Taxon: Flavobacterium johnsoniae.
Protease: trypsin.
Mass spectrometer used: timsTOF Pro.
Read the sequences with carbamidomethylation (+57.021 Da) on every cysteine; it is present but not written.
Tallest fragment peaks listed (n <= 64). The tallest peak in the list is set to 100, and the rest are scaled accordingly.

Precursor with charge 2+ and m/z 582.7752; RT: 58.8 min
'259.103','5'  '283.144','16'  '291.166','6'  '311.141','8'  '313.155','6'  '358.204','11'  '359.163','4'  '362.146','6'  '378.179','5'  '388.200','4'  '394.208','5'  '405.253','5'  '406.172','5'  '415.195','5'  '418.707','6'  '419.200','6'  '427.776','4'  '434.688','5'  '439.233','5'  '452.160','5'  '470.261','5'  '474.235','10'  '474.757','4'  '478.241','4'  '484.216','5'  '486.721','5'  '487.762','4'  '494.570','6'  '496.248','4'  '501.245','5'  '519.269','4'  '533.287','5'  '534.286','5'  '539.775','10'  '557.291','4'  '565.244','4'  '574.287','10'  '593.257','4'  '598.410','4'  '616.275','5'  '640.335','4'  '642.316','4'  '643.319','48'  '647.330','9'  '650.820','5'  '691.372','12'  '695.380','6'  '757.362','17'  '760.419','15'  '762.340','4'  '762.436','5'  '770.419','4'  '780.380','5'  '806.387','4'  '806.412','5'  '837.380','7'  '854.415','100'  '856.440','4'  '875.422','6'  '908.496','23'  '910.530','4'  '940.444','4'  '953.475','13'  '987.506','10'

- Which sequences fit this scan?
  YFPNFGTYR, 99%

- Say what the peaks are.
  854.415: y7 | 643.319: y5 | 757.362: y6 | 283.144: a2 | 311.141: b2 | 419.200: y7-NH3^2 | 313.155: y5-H2O^2 | 418.707: y7-H2O^2 | 501.245: y8^2 | 439.233: y3 | 478.241: y4-H2O | 496.248: y4

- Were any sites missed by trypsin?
  Missed sites: 0.

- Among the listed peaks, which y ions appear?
  y3, y4, y5, y6, y7 and y8.

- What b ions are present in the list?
  b2.

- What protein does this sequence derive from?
  TonB-linked outer membrane protein, SusC/RagA family (SAMN05444388_102376, A0A1M5J463), residues 434 to 442 (shared; other genes: 1).